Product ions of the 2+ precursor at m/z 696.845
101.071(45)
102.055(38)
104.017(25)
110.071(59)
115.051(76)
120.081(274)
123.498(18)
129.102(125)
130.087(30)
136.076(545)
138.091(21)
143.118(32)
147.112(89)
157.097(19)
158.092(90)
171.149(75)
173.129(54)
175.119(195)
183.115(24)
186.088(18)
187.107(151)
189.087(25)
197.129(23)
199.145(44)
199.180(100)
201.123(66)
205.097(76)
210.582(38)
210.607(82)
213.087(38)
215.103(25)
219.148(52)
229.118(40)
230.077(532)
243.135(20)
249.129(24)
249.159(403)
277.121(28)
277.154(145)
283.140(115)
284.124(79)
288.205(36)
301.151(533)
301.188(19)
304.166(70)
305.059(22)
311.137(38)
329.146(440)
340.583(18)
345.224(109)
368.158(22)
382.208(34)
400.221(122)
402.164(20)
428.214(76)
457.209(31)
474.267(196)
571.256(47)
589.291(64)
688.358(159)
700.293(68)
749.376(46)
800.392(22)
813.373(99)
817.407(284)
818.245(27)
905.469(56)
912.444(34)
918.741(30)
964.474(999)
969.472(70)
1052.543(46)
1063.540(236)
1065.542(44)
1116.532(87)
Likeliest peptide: LYFGVIENM(ox)YK, probability 95%
Formula: C66H97N13O18S
Annotated peaks:
147.112  y1
457.209  y3
571.256  y4
700.293  y5
813.373  y6
912.444  y7
969.472  y8
1116.532  y9
277.154  b2
129.102  y1-H2O
130.087  y1-NH3
749.376  y6-CH4SO
905.469  y8-CH4SO
249.159  a2
304.166  FGV internal
368.158  YFG internal
102.055  immonium E
120.081  immonium F
136.076  immonium Y
Further peaks fit a co-eluting peptide: GGDVVFEVDEGLR (2+), giving b2 115.051, y1 175.119, b3 230.077, b4 329.146, y3 345.224, b5 428.214, y4 474.267, y5 589.291, y6 688.358, y8 964.474, y9 1063.540

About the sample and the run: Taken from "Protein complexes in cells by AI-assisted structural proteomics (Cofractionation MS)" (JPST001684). Sample origin: Bacillus subtilis subsp. subtilis str. 168. Experimental condition: strain: 168. Proteins were subjected to digestion with trypsin. Data acquired on Q Exactive.